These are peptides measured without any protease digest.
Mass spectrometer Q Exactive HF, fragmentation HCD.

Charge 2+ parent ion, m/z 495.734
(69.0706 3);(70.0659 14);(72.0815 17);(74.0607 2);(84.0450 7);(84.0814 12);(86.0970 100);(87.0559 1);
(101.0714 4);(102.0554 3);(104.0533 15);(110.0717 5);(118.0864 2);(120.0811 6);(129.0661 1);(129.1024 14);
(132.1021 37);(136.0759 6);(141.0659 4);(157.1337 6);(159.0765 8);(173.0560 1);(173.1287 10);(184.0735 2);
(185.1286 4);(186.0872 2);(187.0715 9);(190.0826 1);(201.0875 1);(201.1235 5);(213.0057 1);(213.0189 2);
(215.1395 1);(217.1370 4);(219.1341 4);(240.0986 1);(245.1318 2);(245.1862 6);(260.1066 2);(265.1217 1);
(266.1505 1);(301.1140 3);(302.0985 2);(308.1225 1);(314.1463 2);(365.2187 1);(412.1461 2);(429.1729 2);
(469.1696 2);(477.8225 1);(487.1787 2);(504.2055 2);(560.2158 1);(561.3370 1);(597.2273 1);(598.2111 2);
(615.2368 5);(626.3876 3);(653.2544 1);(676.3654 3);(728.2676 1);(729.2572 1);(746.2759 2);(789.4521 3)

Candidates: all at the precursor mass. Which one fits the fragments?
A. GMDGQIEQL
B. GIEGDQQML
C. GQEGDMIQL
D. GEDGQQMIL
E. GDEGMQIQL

D fits best.

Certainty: 99%
Matched peaks:
84.0450,E-H2O immonium
86.0970,L/I immonium
101.0714,Q immonium
102.0554,E immonium
104.0533,M immonium
132.1021,y1
159.0765,a2
173.0560,int(DG)
186.0872,int(GQ)
187.0715,b2
217.1370,int(MI-CO)
245.1318,int(MI)
245.1862,y2
260.1066,int(QM)
301.1140,int(DGQ)
302.0985,b3
314.1463,int(GQQ)
429.1729,int(DGQQ)
469.1696,b5-H2O
487.1787,b5
597.2273,b6-H2O
598.2111,b6-NH3
615.2368,b6
728.2676,b7-H2O
729.2572,b7-NH3
746.2759,b7